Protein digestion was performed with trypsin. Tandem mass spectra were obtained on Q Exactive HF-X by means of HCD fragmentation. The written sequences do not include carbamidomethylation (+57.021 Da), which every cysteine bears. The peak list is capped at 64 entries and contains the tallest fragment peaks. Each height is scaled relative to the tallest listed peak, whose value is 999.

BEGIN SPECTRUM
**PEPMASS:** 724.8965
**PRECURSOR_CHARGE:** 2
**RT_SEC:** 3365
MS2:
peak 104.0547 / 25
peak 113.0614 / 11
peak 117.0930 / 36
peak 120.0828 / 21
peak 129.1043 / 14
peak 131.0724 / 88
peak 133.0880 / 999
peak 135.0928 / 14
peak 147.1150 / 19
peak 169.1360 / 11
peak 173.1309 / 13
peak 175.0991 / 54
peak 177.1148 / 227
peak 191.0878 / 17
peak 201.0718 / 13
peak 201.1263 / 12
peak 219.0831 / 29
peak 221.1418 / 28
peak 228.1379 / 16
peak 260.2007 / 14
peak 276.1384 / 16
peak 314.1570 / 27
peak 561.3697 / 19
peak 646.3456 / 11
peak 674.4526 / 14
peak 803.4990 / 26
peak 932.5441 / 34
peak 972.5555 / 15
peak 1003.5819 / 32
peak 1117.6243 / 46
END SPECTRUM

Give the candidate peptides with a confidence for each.
MSINAEEISTIIK, very high

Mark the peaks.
{"y1 +K": 147.1150, "y2 +I": 260.2007, "y5 +STI": 561.3697, "y6 +I": 674.4526, "y7 +E": 803.4990, "y8 +E": 932.5441, "y9 +A": 1003.5819, "y10 +N": 1117.6243, "b2 +MS": 219.0831, "y1-H2O": 129.1043, "b2-H2O": 201.0718, "b3-H2O": 314.1570, "a2": 191.0878, "imm. M": 104.0547}

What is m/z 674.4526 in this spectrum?
mz=674.4526; ion=y6; description=the last 6 residues (ISTIIK), charge 1+

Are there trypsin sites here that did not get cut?
Missed cleavages: none.